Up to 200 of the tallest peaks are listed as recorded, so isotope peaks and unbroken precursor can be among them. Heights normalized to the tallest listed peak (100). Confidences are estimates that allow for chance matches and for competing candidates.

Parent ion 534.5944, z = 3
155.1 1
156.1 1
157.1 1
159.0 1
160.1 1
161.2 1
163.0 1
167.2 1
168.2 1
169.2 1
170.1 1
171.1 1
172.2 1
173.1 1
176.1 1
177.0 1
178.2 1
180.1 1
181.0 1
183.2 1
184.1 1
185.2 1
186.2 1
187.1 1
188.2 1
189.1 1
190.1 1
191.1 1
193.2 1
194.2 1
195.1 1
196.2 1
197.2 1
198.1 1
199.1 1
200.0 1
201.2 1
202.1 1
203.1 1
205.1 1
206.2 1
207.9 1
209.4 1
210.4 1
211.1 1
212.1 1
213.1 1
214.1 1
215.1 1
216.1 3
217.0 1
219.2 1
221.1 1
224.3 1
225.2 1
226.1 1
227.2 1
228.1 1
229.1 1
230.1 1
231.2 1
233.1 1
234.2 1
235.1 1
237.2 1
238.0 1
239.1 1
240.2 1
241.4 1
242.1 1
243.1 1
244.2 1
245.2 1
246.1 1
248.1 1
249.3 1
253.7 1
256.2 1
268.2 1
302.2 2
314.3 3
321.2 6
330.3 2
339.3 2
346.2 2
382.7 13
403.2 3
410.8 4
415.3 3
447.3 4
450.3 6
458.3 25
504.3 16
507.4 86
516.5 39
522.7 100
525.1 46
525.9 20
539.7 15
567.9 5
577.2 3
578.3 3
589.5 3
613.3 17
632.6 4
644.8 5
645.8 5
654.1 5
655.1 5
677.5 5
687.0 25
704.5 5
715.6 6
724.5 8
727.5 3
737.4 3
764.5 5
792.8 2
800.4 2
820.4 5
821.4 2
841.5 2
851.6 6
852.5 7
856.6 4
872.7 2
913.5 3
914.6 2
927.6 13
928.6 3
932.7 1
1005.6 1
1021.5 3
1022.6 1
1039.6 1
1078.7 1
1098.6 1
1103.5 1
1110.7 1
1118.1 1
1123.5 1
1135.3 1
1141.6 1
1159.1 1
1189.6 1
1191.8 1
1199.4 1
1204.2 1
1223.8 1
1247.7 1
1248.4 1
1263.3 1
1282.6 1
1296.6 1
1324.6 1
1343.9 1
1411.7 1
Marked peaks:
- y2+ +R(+10.01)K(+8.01), 321.2
- y3+ +E, 450.3
- y5+ +NI, 677.5
- y5++, 339.3
- y6+ +S, 764.5
- y6++, 382.7
- y7++ +E, 447.3
- y8++ +N, 504.3
- y9++ +A, 539.7
- y10++ +M(+15.99), 613.3
- y11++ +F, 687.0
- y11+++, 458.3
- y12++ +T, 737.4
- b12++, 724.5
- b4-NH3+, 507.4
- b5-NH3+, 578.3
- b6-H2O++, 346.2
- b7-H2O+, 820.4
- b7-H2O++, 410.8
- b9-H2O+, 1021.5
- b10-H2O++, 567.9
- b7-H2O+ isotope, 821.4
- b9-H2O+ isotope, 1022.6
Best hit: QTFM(+15.99)ANESNIER(+10.01)K(+8.01)
Match probability: 99%
Chemical formula: C53[13C]12H106N14[15N]6O24S | Bonds covered: 11 of 12 | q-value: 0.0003 | Taxon: Staphylococcus aureus | Measured neutral mass: 1600.761 Da | Stretches of unproven order: N9-I10

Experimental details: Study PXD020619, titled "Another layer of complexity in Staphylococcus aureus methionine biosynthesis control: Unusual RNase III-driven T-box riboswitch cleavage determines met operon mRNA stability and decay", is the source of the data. Sample from Staphylococcus aureus subsp. aureus str. Newman. Sample conditions: strain: Newman; material: cells; medium: chemically defined medium without methionine; treatment: methionine addition after methionine deprivation; dose: 10 mM methionine. The protease here was trypsin. Low-resolution MS/MS; allow 0.5 m/z on fragment masses.